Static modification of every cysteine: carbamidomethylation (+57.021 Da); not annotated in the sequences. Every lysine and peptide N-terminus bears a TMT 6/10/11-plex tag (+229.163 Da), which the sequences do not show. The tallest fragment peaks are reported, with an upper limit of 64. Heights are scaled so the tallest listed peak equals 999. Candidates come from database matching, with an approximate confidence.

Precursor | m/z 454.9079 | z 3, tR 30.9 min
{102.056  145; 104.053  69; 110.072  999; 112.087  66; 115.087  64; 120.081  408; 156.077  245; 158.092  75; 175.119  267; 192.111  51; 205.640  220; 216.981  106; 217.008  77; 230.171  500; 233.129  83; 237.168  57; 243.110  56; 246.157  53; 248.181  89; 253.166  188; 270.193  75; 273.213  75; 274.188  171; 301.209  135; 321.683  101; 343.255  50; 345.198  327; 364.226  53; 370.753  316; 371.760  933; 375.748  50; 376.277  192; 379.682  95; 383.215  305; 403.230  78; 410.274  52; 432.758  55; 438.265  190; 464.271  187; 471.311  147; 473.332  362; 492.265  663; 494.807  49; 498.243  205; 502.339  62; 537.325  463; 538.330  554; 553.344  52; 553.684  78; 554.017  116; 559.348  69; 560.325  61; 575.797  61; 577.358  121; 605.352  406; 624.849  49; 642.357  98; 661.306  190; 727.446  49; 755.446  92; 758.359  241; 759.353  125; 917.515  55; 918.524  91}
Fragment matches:
- 175.119: y1
- 246.157: y2
- 383.215: y3
- 192.111: y3(2+)
- 498.243: y4
- 661.306: y5
- 758.359: y6
- 379.682: y6(2+)
- 345.198: b1
- 492.265: b2
- 605.352: b3
- 158.092: y1-NH3
- 464.271: a2
- 577.358: a3
- 110.072: Imm-H
- 112.087: Imm-R-NH3
- 120.081: Imm-F
- 230.171: tag ion
First choice: DFLPYDHAR (prob. 0.99)
Elemental formula: C60[13C]4H92N15[15N]O17; Monoisotopic mass: 1361.6931 Da; Backbone bonds with an ion: 8 of 8; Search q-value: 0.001; Taxon: Rattus norvegicus; Precursor neutral mass: 1361.702 Da; Specificity: one end was not made by the enzyme

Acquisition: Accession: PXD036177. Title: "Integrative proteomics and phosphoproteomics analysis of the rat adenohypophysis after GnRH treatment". Sampled organism(s): Rattus norvegicus. Sample details: material: adenohypophysis; multiplexed conditions: negative control and GnRH (gonadorelin) treated. Protein digestion was performed with trypsin. How were the spectra acquired? On Q Exactive HF, using HCD.